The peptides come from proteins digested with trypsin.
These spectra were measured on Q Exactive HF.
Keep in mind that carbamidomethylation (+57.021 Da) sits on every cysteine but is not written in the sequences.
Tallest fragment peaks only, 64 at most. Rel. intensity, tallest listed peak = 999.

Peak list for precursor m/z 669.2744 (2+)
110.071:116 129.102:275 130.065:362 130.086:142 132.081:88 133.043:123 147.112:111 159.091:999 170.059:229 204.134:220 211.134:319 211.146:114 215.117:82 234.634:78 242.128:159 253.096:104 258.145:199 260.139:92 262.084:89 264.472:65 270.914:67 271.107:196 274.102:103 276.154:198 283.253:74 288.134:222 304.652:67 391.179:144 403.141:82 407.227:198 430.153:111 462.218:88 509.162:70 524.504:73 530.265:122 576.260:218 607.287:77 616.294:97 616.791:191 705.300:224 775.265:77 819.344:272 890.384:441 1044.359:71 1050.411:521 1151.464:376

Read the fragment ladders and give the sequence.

The precursor m/z of 669.2744 at charge 2+ translates to a neutral mass of 1336.534 Da.

y-ion ladder, read starting at the C-terminus, from H2O plus a proton (19.018):
y1 147.112: +128.094 = K
y2 276.154: +129.042 = E
y3 391.179: +115.025 = D
y4 462.218: +71.039 = A
y5 576.260: +114.042 = N
y6 705.300: +129.040 = E
y7 819.344: +114.044 = N
y8 890.384: +71.040 = A
y9 1050.411: +160.027 = C(+57.02)
y10 1151.464: +101.053 = T
Delta mass, final y ion to intact peptide (MH+): 186.08 = W

The peptide in the match is WTCANENADEK, at 1336.535 Da by calculation.

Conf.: 0.99
Fragment annotation: imm(W) = 159.091, y9 = 1050.411, y8 = 890.384, y10 = 1151.464, y1-18 = 129.102, y7 = 819.344, y6 = 705.300, b2 = 288.134, y5 = 576.260, y2-18 = 258.145, y2 = 276.154, y3 = 391.179, y1-17 = 130.086, imm(C(cam)) = 133.043, b3-18 = 430.153, y1 = 147.112, a2 = 260.139, internal TC = 262.084, y4 = 462.218